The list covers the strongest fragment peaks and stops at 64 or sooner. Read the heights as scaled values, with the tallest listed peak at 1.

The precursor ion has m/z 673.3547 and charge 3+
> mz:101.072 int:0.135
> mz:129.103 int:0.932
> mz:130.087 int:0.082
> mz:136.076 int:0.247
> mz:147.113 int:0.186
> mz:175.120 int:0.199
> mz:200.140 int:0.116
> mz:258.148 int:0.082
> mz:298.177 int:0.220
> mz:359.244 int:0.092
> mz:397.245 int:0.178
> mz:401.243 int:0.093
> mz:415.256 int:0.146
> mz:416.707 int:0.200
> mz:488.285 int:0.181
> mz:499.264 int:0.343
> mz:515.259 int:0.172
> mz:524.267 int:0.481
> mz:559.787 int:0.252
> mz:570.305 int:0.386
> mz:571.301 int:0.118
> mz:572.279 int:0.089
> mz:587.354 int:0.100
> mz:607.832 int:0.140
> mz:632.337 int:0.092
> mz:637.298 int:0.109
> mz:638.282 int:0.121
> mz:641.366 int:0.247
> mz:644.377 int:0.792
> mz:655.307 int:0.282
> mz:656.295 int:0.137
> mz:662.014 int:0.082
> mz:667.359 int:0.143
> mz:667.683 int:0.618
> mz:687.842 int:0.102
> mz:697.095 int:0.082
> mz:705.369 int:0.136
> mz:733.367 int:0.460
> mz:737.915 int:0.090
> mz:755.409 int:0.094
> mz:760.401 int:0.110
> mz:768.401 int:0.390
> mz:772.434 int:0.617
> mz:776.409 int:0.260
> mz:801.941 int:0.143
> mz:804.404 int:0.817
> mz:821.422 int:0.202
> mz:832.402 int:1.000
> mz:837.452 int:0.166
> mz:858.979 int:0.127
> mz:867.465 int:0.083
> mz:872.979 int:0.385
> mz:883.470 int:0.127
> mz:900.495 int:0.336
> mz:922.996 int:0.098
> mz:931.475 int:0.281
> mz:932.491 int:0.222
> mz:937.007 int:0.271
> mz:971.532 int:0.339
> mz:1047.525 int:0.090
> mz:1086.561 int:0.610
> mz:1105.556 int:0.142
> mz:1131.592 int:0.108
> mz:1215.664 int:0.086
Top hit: RVGADAYAKDAQQGVELAR
Conf.: almost certain, 99%
Theoretical neutral mass: 2017.0341 Da
Precursor error: +4.0 ppm
Bond coverage: 14 of 18
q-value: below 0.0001
Protein: Cobalamin (Vitamin B12)-binding domain protein (DEACI_1424, A0A8S0WX69)
Residues: 187-205
Organism: Acididesulfobacillus acetoxydans
Precursor neutral mass: 2017.042 Da
Residues the ladder does not order: V2-D5, L17-A18
Fragment ions: 101.072 immonium Q; 136.076 immonium Y; 175.120 y1+; 200.140 int. AK; 359.244 y3+; 488.285 y4+; 499.264 b5+; 515.259 b10-H2O++; 524.267 b10++; 559.787 b11++; 570.305 b6+; 587.354 y5+; 607.832 y11++; 644.377 y6+; 667.359 p-H2O+++; 667.683 p-NH3+++; 687.842 b13++; 705.369 a7+; 733.367 b7+; 755.409 y7-NH3+; 760.401 y14++; 772.434 y7+; 776.409 a8+; 804.404 b8+; 883.470 y8-NH3+; 900.495 y8+; 931.475 y18++; 932.491 b9+; 971.532 y9+; 1047.525 b10+; 1086.561 y10+

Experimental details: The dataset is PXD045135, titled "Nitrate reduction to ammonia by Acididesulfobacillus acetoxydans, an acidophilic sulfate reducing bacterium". The sample comes from Acididesulfobacillus acetoxydans. Conditions of this sample: strain: DSM 29876; material: cells; medium: anoxic basal medium with glycerol and yeast extract; time: mid-exponential phase; treatment: sulfate as electron acceptor (20 mM sulfate). Cleavage enzyme: trypsin. Acquisition details: instrument Orbitrap Exploris 480, fragmentation HCD.